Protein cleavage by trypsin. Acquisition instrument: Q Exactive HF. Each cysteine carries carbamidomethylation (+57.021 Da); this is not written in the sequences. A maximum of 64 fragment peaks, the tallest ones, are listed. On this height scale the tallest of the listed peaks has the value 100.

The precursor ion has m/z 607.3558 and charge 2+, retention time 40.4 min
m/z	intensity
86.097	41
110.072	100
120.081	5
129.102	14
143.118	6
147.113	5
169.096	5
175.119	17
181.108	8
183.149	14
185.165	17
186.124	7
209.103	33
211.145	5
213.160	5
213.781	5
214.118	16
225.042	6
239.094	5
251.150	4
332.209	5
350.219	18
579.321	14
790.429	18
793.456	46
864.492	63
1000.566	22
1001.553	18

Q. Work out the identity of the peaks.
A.
y1 +R: 175.119
y4 +LQY: 579.321
y6 +TI: 793.456
y7 +A: 864.492
y8 +H: 1001.553
b2 +VL: 213.160
b3 +H: 350.219
b3-H2O: 332.209
a2: 185.165
internal HA-CO: 181.108
internal HA: 209.103
internal LH: 251.150
imm L/I: 86.097
imm H: 110.072

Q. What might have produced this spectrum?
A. VLHATILQYR
Confidence: 99%
Runners-up: none in contention

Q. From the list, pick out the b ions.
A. b2 and b3.